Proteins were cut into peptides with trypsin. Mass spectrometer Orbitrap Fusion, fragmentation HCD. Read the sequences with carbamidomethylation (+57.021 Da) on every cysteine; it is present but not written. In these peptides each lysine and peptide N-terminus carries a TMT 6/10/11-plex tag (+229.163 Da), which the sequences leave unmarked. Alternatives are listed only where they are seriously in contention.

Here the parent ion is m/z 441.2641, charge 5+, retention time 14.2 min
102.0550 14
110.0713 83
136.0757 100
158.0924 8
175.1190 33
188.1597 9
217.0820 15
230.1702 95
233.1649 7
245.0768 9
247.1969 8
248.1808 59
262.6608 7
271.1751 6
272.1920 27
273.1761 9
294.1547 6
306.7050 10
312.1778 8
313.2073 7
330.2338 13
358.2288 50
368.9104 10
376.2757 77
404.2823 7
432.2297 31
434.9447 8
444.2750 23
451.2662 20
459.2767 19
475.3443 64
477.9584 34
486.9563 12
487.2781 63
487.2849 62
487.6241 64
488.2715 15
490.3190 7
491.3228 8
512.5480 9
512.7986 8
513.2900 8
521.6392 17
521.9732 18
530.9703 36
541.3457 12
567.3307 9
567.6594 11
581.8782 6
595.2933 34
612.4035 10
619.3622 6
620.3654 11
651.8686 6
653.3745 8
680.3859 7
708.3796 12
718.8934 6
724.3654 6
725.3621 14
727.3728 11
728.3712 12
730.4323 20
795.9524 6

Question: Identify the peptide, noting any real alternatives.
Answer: KCKPEEMHVK (prob. 95%)

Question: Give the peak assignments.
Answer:
m/z 376.28: y1
m/z 475.34: y2
m/z 612.40: y3
m/z 306.71: y3 2+
m/z 368.91: b3 3+
m/z 444.28: b5 3+
m/z 730.43: b6 2+
m/z 487.28: b6 3+
m/z 795.95: b7 2+
m/z 530.97: b7 3+
m/z 102.06: imm(E)
m/z 110.07: imm(H)
m/z 230.17: cleaved tag
m/z 487.62: b6 3+ M+1

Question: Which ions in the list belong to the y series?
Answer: y1, y2 and y3.